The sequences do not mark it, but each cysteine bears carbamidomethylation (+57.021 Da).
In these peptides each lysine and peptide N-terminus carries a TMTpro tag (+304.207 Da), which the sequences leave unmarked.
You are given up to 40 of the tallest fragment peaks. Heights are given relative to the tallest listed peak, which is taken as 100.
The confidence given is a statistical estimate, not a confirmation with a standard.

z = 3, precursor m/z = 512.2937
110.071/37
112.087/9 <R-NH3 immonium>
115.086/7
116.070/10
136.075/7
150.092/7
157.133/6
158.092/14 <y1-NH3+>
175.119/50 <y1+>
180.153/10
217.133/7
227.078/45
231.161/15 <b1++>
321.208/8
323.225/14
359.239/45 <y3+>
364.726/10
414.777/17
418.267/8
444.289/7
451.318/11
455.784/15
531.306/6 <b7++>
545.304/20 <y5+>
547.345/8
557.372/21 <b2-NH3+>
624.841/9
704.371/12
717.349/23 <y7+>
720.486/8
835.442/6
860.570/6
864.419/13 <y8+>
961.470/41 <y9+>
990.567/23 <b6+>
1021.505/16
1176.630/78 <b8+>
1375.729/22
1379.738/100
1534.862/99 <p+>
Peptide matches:
1) RIPFGDADALR, 99%
Mods: only the fixed ones
Formula: C62[13C]7H112N18[15N]2O19
Calculated monoisotopic mass: 1533.8588 Da
Bonds covered: 8 of 10

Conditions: Proteolysis was carried out with trypsin. The data come from Orbitrap Exploris 480. Fragment m/z values are singly charged equivalents where a charge could be assigned, and as recorded otherwise.